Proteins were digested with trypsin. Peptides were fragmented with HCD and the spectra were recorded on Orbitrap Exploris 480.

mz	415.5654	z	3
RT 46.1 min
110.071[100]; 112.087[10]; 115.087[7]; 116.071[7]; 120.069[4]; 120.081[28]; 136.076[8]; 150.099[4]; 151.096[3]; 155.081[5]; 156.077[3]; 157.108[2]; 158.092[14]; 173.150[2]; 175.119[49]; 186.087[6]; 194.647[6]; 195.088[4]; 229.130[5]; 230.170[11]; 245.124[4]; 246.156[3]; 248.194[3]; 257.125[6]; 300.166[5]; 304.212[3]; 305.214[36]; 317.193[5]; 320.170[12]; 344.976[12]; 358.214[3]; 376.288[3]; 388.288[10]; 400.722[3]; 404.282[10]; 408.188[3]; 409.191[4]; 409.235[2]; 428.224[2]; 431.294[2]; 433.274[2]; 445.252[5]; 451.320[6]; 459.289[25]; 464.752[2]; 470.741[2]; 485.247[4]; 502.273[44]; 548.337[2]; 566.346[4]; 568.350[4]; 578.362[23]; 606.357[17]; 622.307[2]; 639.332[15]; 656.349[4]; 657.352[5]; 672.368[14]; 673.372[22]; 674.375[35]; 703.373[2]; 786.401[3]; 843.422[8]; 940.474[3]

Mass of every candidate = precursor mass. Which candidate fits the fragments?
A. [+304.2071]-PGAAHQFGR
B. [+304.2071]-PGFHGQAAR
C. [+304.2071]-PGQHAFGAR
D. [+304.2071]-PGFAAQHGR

B
Matched b and y ions stand at 4 for A, 13 for B, 5 for C and 7 for D.

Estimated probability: 99%
Ions assigned: [(175.119, "y1 +R"), (246.156, "y2 +A"), (317.193, "y3 +A"), (445.252, "y4 +Q"), (502.273, "y5 +G"), (639.332, "y6 +H"), (320.170, "y6^2"), (786.401, "y7 +F"), (843.422, "y8 +G"), (459.289, "b2 +[+304.2071]-PG"), (606.357, "b3 +F"), (400.722, "b5^2 +HG"), (464.752, "b6^2 +Q"), (157.108, "y1-18"), (158.092, "y1-17"), (229.130, "y2-17"), (300.166, "y3-17"), (428.224, "y4-17"), (485.247, "y5-17"), (622.307, "y6-17"), (431.294, "a2"), (578.362, "a3"), (186.087, "internal GQ"), (195.088, "internal HG"), (257.125, "internal GQA"), (110.071, "imm H"), (112.087, "imm R-17"), (120.081, "imm F"), (305.214, "cleaved tag")]